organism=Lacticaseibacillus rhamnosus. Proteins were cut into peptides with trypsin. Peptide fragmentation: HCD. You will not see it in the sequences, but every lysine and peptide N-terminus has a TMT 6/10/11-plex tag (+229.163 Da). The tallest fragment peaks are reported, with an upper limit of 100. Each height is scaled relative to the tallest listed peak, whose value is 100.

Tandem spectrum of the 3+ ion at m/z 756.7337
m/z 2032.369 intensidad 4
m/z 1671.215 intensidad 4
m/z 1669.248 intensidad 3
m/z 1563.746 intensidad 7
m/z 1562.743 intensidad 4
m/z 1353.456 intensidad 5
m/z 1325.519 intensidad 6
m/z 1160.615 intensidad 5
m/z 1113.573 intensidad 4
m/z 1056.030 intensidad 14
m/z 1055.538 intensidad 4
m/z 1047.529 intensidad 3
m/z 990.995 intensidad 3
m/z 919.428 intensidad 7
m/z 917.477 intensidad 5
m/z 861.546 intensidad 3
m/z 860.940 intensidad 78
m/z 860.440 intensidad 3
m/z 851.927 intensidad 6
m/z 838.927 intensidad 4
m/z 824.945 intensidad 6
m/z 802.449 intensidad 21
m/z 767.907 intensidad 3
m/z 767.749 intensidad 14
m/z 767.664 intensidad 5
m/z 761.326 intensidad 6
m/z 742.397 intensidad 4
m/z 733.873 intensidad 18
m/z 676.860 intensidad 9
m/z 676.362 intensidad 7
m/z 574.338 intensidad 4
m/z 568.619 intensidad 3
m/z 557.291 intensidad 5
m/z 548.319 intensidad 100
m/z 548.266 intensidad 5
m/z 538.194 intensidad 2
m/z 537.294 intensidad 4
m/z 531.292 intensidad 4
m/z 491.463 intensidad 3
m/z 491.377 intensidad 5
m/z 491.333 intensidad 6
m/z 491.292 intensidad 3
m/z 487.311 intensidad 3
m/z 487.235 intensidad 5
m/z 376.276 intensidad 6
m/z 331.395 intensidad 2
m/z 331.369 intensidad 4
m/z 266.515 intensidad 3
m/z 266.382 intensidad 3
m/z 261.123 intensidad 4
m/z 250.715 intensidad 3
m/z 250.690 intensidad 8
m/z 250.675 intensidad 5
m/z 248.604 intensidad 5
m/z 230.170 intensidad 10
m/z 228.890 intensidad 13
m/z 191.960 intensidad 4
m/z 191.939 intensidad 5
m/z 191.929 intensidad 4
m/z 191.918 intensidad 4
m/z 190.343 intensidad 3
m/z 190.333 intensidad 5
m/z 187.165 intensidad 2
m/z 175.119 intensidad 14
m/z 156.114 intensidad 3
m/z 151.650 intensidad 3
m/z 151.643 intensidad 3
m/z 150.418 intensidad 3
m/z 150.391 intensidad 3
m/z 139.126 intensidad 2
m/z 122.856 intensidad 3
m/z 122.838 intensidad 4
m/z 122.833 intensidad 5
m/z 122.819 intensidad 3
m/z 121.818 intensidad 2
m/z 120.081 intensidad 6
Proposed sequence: GTVSLDDRGFINTDPYLR (0.90)
Modifications: only the fixed ones
Chemical formula: C97[13C]4H159N26[15N]O32
Calculated mass: 2267.1749 Da
Explained intensity: 56%
Bond coverage: 8 of 17
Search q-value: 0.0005
Precursor neutral mass: 2267.179 Da
Ion assignments: {"175.119": "y1", "548.319": "y4", "676.362": "y11++", "733.873": "y12++", "487.311": "b3", "574.338": "b4", "802.449": "b6", "917.477": "b7", "537.294": "b8++", "860.940": "b14++", "990.995": "b16++", "1047.529": "b17++", "531.292": "y4-NH3", "1563.746": "y13-H2O", "838.927": "y14-H2O++", "1113.573": "b9-NH3", "557.291": "b9-NH3++", "851.927": "b14-H2O++", "261.123": "internal PY", "120.081": "imm. F", "230.170": "cleaved tag", "676.860": "y11++ isotope"}